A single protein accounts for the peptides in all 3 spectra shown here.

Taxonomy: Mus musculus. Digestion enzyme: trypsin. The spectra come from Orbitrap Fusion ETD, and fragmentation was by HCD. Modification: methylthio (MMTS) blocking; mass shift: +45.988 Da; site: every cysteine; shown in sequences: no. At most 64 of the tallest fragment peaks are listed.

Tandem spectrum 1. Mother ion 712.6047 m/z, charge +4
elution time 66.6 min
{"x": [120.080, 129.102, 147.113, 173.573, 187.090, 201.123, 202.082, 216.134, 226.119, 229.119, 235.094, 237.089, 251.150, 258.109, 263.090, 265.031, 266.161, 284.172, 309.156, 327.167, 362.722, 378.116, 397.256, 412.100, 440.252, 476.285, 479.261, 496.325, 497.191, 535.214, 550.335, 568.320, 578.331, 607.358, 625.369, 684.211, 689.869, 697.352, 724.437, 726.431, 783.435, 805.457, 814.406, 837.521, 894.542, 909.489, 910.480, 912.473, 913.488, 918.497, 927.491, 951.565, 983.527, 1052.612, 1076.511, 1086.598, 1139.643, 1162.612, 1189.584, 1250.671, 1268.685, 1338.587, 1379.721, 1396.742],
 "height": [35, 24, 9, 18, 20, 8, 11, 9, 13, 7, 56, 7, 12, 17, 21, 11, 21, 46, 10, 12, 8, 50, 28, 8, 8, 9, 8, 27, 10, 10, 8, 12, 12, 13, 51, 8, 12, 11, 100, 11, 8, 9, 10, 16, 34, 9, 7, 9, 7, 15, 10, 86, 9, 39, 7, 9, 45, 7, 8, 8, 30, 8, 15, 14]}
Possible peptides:
* ICDFSNASKPQTIQESTGGIVEVLHK | confident, 99%
Annotated peaks:
120.08 → imm F
129.10 → y1-H2O
147.11 → y1
201.12 → int VE-CO
202.08 → int SN
216.13 → int SK
226.12 → int PQ
229.12 → int VE
235.09 → a2
251.15 → int LH
258.11 → int QE
263.09 → b2
265.03 → int CD
266.16 → y2-H2O
284.17 → y2
309.16 → int PQT-H2O
327.17 → int PQT
362.72 → y6++
378.12 → b3
397.26 → y3
412.10 → int CDF
440.25 → int PQTI
476.29 → y9++
479.26 → int EVLH
496.33 → y4
607.36 → y5-H2O
625.37 → y5
689.87 → y13-H2O++
697.35 → int PQTIQE
724.44 → y6
837.52 → y7
894.54 → y8
909.49 → y17-H2O++
918.50 → y17++
951.57 → y9
1052.61 → y10
1139.64 → y11
1250.67 → y12-H2O
1268.69 → y12
1338.59 → b12
1379.72 → y13-NH3
1396.74 → y13

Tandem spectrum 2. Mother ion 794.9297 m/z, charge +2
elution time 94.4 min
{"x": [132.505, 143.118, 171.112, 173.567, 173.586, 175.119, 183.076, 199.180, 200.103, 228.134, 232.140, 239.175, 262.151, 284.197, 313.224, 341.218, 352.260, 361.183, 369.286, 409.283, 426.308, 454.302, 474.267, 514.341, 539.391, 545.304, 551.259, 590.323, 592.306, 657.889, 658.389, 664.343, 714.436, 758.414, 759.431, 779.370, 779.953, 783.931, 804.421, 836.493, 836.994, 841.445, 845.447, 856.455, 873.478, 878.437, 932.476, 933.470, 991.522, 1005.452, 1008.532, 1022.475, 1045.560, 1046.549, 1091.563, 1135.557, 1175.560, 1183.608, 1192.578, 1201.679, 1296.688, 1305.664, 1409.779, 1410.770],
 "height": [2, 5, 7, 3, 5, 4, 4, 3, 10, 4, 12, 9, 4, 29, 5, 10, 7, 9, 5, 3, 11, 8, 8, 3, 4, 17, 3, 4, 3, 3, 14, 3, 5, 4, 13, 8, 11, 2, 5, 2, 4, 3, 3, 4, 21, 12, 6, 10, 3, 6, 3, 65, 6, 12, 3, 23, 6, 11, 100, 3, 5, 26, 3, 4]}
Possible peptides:
* LGILGLCNTLAIEGR | confident, 99%
Annotated peaks:
143.12 → a2
171.11 → b2
175.12 → y1
232.14 → y2
284.20 → b3
341.22 → int GILG
361.18 → y3
426.31 → a5
454.30 → b5
474.27 → y4
545.30 → y5
658.39 → y6
759.43 → y7
856.46 → y8-NH3
873.48 → y8
1005.45 → y9-NH3
1022.48 → y9
1135.56 → y10
1175.56 → y11-NH3
1192.58 → y11
1305.66 → y12

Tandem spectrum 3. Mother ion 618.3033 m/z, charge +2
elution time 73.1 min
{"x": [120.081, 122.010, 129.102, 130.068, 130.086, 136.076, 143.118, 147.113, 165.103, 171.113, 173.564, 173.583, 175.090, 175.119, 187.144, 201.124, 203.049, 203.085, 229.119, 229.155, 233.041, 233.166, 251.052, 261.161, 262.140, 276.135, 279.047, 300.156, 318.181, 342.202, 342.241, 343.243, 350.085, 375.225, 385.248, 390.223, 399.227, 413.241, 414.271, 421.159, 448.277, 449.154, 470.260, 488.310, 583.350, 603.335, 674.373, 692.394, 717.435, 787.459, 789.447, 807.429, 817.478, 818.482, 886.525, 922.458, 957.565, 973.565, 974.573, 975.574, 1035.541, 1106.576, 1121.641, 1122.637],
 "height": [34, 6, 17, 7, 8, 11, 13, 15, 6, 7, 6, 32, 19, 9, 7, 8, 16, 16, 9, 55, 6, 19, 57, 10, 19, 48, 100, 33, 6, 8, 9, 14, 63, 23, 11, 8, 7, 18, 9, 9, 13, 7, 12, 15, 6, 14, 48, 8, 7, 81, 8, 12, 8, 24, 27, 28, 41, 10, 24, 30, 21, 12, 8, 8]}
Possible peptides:
* CEAVIADILDK | confident, 99%
Annotated peaks:
122.01 → a1
129.10 → y1-H2O
130.09 → y1-NH3
143.12 → int AV-CO
147.11 → y1
171.11 → int AV
201.12 → int DI-CO
229.12 → int DI
251.05 → a2
262.14 → y2
279.05 → b2
300.16 → int EAV
342.20 → int DIL
350.09 → b3
375.23 → y3
399.23 → int VIAD
413.24 → int EAVI
421.16 → a4
449.15 → b4
488.31 → y4
603.34 → y5
674.37 → y6
787.46 → y7
886.53 → y8
957.57 → y9

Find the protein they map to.
Peroxisomal multifunctional enzyme type 2 (Hsd17b4, P51660).

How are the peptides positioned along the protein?
LGILGLCNTLAIEGR (169-183), ICDFSNASKPQTIQESTGGIVEVLHK (276-301), CEAVIADILDK (424-434).

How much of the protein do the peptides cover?
In residues: 52 of 735, or 7%.